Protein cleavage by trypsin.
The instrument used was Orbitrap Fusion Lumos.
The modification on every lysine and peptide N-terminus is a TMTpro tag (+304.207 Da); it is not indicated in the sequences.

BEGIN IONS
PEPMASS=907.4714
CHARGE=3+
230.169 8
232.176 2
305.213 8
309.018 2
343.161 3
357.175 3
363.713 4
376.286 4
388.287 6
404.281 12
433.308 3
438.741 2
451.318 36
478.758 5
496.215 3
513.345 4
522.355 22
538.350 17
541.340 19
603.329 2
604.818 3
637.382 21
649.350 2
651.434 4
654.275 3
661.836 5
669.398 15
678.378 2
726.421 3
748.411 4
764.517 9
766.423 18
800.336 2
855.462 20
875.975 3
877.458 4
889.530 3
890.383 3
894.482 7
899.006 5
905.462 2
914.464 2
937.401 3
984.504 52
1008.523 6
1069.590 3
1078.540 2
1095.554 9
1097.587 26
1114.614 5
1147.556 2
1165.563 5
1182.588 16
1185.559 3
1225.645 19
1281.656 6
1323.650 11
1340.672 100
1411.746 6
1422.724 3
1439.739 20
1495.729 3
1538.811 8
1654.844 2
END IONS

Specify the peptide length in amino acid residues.
Length: 19 residues.

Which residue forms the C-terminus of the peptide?
K, that is, lysine.

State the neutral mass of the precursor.
The neutral mass is 2719.392 Da, from (m/z − 1.00728) × 3.

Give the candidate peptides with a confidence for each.
VHQGEELQDVVSSNQEDAK
Certainty: 0.99

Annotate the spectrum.
y1 451.318 | y2 522.355 | y3 637.382 | y4 766.423 | y5 894.482 | y6 1008.523 | y7 1095.554 | y8 1182.588 | y9 1281.656 | b1 404.281 | b2 541.340 | b3 669.398 | b4 726.421 | b4^2+ 363.713 | b5 855.462 | b6 984.504 | b7 1097.587 | b8 1225.645 | b9 1340.672 | b10 1439.739 | b11 1538.811 | y1-H2O 433.308 | y4-H2O 748.411 | y5-NH3 877.458 | y5-H2O^2+ 438.741 | y8-NH3 1165.563 | b8-NH3^2+ 604.818 | b9-NH3 1323.650 | b9-H2O^2+ 661.836 | b10-NH3 1422.724 | a1 376.286 | a2 513.345 | a7 1069.590 | a10 1411.746 | internal QDV 343.161 | internal LQD 357.175 | whole tag 305.213

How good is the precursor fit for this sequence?
The deviation from the calculated m/z of 907.4709 is +0.5 ppm.

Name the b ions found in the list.
b1, b2, b3, b4, b5, b6, b7, b8, b9, b10 and b11.

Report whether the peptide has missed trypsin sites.
Missed sites: 0.

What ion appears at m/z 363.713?
At m/z 363.713 the ion is b4^2+, which denotes the first 4 residues (VHQG), charge 2+.